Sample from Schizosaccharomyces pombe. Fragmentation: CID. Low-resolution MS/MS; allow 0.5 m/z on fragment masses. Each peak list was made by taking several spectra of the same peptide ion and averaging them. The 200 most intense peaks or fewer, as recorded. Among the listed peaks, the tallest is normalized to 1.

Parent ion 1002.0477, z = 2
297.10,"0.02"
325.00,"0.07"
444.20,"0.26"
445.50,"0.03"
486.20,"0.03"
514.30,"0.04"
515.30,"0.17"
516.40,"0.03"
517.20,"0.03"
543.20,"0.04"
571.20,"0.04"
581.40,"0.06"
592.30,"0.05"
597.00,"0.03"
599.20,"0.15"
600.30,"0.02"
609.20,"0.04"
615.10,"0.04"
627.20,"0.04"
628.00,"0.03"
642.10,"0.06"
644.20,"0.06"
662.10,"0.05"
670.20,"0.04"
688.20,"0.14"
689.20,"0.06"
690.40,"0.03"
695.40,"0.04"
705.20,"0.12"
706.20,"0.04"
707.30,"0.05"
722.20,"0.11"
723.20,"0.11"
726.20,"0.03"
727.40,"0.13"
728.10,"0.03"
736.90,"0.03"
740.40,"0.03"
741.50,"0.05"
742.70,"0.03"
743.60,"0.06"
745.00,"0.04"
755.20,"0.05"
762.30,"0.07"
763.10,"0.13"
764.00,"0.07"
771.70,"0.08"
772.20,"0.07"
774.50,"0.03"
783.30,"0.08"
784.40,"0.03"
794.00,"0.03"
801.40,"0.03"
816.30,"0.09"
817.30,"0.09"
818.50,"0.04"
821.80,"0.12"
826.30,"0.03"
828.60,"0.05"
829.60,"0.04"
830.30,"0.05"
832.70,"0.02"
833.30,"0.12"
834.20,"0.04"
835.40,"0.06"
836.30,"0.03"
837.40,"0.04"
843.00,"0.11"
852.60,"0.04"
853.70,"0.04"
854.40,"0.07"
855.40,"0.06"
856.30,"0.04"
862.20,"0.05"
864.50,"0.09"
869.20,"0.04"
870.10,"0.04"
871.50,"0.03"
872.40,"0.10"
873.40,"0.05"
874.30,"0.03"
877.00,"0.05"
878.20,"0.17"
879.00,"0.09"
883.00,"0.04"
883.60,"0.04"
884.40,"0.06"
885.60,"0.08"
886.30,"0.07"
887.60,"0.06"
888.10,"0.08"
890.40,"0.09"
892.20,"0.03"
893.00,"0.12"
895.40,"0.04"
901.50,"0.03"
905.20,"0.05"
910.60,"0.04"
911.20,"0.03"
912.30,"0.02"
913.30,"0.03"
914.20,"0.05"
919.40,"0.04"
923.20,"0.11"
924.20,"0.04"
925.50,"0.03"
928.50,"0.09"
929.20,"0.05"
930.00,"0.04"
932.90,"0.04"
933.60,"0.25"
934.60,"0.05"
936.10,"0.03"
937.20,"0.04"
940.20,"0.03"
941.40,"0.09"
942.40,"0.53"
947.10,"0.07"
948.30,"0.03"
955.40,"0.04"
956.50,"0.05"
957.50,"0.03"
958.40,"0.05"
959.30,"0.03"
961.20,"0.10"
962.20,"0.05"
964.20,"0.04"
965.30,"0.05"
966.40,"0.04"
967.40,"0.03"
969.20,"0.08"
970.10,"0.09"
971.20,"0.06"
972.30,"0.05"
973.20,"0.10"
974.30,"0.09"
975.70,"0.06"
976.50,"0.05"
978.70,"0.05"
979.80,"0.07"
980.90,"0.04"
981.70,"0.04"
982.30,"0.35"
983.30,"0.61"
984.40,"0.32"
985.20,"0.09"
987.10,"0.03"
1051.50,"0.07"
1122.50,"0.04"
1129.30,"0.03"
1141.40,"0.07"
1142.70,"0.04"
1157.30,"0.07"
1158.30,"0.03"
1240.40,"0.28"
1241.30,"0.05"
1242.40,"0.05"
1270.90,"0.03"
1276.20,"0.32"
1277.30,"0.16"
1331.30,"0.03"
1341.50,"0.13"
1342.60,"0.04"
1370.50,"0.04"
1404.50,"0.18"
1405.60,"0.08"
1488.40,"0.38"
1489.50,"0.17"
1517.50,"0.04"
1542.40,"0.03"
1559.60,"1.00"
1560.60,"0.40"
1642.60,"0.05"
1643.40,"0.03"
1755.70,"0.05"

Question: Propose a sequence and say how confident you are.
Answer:
- VETGVIKPGM[Oxidation]IVTFAPAGVT | confident

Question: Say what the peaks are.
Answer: y5 (444.20), y6 +A (515.30), y7 +F (662.10), y8 +T (763.10), y9 +V (862.20), y13 (1276.20), y14 +K (1404.50), b6 (599.20), b7 +K (727.40), b11 (1141.40), b12 +V (1240.40), b13 +T (1341.50), b14 +F (1488.40), b15 +A (1559.60), b18²⁺ +PAG (893.00), b19²⁺ +V (942.40), b17²⁺ or b9-NH3 (864.50), y6 isotope (516.40), b6 isotope (600.30), y8 isotope (764.00), b12 isotope (1241.30), y13 isotope (1277.30), b13 isotope (1342.60), y14 isotope (1405.60), b14 isotope (1489.50), b15 isotope (1560.60)

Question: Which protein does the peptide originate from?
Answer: Elongation factor 1-alpha-A (tef101, P0CT53), residues 265 to 284; it is shared, with other genes numbering 2.

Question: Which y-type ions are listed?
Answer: y5, y6, y7, y8, y9, y13 and y14.